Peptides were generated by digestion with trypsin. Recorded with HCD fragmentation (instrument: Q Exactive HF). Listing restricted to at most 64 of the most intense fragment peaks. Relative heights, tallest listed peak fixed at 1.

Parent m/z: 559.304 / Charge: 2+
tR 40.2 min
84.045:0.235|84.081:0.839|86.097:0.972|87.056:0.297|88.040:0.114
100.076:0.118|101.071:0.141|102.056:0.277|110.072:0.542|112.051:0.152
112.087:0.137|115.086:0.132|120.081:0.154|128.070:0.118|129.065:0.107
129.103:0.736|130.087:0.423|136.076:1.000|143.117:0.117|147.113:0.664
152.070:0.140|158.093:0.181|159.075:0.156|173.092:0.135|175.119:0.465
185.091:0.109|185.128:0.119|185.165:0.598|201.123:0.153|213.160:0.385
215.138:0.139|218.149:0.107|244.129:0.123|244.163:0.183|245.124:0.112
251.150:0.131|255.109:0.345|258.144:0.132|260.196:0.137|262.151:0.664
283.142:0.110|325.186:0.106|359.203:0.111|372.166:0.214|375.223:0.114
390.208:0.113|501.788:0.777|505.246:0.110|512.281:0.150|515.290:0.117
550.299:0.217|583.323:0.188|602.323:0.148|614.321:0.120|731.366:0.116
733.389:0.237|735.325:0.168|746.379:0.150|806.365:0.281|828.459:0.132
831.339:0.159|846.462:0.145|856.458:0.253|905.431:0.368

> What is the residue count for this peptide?
9 amino acid residues.

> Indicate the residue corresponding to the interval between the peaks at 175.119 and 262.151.
Spacing 87.032 -> serine (S), residue mass 87.032.

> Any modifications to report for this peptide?
Nope.

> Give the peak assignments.
  84.045 imm(E-H2O)
  86.097 imm(L/I)
  88.040 a1
  101.071 imm(Q)
  102.056 imm(E)
  112.087 imm(R-NH3)
  158.093 y1-NH3
  175.119 y1
  244.129 y4-NH3++
  245.124 y2-NH3
  255.109 b2-NH3
  262.151 y2
  501.788 y8++
  550.299 parent-H2O++
  614.321 b5
  733.389 y6
  828.459 y7-H2O
  846.462 y7
  856.458 b7

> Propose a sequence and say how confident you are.
DRITQLESR, 0.99

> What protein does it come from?
Dynein regulatory complex subunit 4 (CELE_Y18D10A.11, Q9XW20, Caenorhabditis elegans), residues 54 to 62.

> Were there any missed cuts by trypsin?
1, namely after R2.